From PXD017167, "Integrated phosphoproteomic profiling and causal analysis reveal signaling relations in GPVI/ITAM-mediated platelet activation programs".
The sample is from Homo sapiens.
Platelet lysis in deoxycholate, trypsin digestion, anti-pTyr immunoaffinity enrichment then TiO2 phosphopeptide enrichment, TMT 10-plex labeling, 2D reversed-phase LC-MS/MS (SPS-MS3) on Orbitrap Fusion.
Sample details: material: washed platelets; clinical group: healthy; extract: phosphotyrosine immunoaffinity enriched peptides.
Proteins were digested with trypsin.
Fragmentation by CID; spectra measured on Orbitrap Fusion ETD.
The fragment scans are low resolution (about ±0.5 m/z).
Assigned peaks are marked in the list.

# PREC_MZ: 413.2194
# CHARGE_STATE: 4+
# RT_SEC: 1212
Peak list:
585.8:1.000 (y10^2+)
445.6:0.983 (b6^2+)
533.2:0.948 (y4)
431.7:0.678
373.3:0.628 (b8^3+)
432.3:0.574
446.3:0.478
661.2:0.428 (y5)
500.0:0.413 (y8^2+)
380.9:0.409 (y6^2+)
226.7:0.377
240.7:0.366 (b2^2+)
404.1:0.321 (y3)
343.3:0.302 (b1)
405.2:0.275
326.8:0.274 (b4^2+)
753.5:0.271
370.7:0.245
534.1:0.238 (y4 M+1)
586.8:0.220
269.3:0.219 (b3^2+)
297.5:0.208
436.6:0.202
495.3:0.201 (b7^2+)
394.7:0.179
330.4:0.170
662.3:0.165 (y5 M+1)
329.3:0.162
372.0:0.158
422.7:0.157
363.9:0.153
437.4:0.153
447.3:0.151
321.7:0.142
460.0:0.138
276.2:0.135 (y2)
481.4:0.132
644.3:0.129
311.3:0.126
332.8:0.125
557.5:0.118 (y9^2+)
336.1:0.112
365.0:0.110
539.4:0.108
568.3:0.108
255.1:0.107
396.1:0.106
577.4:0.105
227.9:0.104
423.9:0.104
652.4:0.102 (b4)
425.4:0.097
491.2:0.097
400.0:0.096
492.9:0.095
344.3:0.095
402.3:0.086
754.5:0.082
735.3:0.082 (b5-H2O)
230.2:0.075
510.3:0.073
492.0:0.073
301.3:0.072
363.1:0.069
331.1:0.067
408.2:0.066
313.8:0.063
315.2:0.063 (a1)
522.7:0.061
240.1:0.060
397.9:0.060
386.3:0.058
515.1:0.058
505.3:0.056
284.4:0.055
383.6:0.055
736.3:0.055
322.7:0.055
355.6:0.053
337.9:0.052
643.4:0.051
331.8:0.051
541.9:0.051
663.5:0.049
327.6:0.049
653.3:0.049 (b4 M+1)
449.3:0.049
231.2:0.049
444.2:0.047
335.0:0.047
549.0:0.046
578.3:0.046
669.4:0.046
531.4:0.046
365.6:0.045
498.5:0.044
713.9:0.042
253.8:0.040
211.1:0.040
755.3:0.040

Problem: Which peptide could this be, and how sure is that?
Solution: {"(tmt)-LHGDTHVQEQTR": "secure"}

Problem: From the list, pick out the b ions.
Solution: b1, b2, b3, b4, b6, b7 and b8.

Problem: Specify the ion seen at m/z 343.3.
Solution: The ion b1 gives the peak at m/z 343.3; it corresponds to the first residue (L), charge 1+.

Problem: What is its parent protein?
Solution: Integrin alpha-IIb (ITGA2B, P08514), residues 617 to 628.